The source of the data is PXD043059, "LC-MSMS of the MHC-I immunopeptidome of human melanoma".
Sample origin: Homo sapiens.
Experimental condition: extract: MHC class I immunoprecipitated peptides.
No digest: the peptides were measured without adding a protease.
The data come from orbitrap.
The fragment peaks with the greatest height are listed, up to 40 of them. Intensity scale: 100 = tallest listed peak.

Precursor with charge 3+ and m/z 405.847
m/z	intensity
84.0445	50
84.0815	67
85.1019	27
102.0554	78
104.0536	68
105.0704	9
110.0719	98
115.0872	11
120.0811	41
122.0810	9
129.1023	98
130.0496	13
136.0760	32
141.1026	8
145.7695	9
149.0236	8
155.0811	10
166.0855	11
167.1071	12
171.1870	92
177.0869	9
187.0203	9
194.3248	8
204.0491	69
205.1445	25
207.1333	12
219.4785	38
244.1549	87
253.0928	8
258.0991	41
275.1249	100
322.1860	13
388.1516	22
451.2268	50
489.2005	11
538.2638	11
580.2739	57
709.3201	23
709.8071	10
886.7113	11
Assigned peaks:
y1+	166.0855
y2+	322.1860
y3+	451.2268
y4+	580.2739
y5+	709.3201
b2+	275.1249
b3-H2O+	388.1516
b4-H2O+	489.2005
imm. E-H2O	84.0445
imm. E	102.0554
imm. M	104.0536
imm. H	110.0719
imm. F	120.0811
Leading candidate: HHMTEEERF
Match probability: 99%
Could also be: nothing close
Modified residues: none
Monoisotopic mass: 1214.5139 Da
Matched intensity: 46%
Cleavages seen: 6 of 8
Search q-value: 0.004
Source protein: Protein ITPRID2 (ITPRID2, P28290)
Organism: Homo sapiens